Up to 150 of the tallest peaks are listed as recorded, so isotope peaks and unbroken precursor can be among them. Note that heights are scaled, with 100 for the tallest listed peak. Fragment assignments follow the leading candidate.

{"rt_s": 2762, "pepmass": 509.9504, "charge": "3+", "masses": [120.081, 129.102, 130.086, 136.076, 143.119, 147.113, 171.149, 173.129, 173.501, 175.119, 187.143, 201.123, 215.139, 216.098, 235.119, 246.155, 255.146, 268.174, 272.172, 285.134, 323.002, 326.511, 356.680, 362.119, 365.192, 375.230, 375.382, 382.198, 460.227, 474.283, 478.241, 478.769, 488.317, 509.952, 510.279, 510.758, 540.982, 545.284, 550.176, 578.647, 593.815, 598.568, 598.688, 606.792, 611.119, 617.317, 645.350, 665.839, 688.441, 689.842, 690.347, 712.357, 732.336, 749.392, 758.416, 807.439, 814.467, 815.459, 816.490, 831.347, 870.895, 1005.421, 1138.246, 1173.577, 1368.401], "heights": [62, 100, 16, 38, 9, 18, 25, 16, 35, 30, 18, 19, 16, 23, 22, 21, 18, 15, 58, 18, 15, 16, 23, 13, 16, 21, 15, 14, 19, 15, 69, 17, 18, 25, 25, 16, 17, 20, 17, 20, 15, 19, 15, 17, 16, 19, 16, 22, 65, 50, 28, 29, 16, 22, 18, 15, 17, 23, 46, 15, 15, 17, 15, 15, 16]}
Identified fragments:
| m/z | ion |
|---|---|
| 175.119 | y(1) +R |
| 375.230 | y(3) +SI |
| 488.317 | y(4) +L |
| 688.441 | y(6) +SL |
| 816.490 | y(7) +Q |
| 478.241 | b(4) |
| 712.357 | b(6) +PH |
| 356.680 | b(6)++ |
| 460.227 | b(4)-H2O |
| 509.952 | p+++ |
| 120.081 | F immonium |
Ranking: {"RFSSPHQSLLSIR": 0.98}
PTMs: none
Precursor error: -1.6 ppm
Matched intensity: 26%
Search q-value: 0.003
Source protein: Sodium channel protein type 2 subunit alpha (Scn2a, B1AWN6)
Position in protein: 551-563
Organism: Mus musculus

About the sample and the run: Sampled organism(s): Mus musculus. Recorded for this sample: strain: CD-1 IGS. The protease used was trypsin. Run on Orbitrap Fusion.